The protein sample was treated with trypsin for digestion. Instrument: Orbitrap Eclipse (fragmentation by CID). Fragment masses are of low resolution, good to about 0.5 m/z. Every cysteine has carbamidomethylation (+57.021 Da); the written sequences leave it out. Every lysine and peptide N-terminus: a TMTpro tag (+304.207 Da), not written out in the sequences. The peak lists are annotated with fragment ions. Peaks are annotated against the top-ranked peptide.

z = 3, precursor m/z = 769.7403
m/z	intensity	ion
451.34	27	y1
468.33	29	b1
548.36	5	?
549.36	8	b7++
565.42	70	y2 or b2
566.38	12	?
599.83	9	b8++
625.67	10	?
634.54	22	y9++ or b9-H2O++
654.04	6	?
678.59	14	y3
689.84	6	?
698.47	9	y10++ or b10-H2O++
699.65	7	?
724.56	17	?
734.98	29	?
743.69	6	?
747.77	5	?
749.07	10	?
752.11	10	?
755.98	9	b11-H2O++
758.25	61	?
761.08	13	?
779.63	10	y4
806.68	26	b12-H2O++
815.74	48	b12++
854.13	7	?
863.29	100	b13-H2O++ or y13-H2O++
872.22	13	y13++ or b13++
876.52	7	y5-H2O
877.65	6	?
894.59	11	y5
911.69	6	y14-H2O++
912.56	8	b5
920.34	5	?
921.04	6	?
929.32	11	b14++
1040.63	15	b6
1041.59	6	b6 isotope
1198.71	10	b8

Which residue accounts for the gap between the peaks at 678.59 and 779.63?
For a gap of 101.04, the match is threonine (T), with residue mass 101.05.

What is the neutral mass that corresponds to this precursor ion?
The m/z less the proton mass (1.00728), all multiplied by 3, is 2306.199 Da.

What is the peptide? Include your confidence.
YPAEFQGTSQDTLNK
Assignment confidence: secure